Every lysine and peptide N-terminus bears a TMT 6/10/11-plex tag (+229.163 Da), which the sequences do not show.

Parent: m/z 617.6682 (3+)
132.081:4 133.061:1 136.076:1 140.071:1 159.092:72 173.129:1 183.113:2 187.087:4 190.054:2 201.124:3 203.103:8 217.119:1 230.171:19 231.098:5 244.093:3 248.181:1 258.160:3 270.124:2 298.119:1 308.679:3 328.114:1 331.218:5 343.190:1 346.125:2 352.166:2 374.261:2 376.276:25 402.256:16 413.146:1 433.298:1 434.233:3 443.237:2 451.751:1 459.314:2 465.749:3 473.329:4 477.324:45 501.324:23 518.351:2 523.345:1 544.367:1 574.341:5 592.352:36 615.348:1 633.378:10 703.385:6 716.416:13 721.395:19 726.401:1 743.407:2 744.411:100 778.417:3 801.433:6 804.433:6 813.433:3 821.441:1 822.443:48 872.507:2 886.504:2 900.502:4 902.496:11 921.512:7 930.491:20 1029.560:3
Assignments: 159.09 = imm W, 173.13 = internal VT-CO, 183.11 = internal VT-H2O, 201.12 = internal VT, 203.10 = internal TE-CO, 230.17 = intact tag, 231.10 = internal TE, 244.09 = internal DQ, 328.11 = internal TED-H2O, 331.22 = b1, 346.13 = internal TED, 374.26 = a2, 376.28 = y1, 402.26 = b2, 459.31 = y2-H2O, 473.33 = a3, 477.32 = y2, 501.32 = b3, 574.34 = y3-H2O, 592.35 = y3, 703.39 = y4-H2O, 716.42 = a5, 721.40 = y4, 726.40 = b5-H2O, 744.41 = b5, 804.43 = y5-H2O, 822.44 = y5, 902.50 = a6, 921.51 = y6, 930.49 = b6, 1029.56 = b7
Ranked matches:
1. TAVDQWVTEDTK - 99%
Molecular formula: C76[13C]8H133N17[15N]2O27
Explained intensity: 87%

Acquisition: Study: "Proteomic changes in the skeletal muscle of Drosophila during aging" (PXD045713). In terms of species, the sample is from Drosophila melanogaster. Recorded for this sample: run type: fraction series; strain: w1118; material: thorax (skeletal muscle), male; mixed conditions: age 1 week and 8 weeks; fraction: 11. Proteins were proteolysed with trypsin. Instrument used: Orbitrap Fusion. Fragmentation used: HCD.